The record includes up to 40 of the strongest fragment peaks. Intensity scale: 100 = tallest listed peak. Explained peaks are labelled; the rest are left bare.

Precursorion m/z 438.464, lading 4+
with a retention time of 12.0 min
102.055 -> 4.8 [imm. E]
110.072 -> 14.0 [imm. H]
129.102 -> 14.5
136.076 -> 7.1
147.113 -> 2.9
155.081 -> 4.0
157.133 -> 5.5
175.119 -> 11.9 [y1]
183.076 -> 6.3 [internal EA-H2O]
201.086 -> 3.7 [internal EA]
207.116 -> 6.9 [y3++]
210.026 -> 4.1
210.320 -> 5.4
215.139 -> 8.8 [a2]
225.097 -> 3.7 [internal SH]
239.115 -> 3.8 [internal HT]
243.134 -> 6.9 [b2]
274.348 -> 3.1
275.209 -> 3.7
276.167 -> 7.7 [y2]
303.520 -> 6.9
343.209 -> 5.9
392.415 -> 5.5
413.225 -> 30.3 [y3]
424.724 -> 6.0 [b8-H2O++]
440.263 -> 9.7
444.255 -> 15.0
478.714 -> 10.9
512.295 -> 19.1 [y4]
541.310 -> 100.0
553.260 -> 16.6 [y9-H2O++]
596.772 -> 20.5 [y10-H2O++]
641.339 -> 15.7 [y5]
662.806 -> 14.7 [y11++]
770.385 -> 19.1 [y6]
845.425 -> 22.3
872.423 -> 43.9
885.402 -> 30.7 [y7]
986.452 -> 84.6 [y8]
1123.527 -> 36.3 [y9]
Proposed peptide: IEALNSHTDEEVHTR
Chance of being right: 99%
Monoisotopic mass: 1749.8282 Da | Share of listed intensity explained: 58% | Bond coverage: 11 of 14 | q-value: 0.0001

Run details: Taxonomy: Chlamydomonas reinhardtii. The proteins had been digested by trypsin. Analysis was carried out on Q Exactive HF.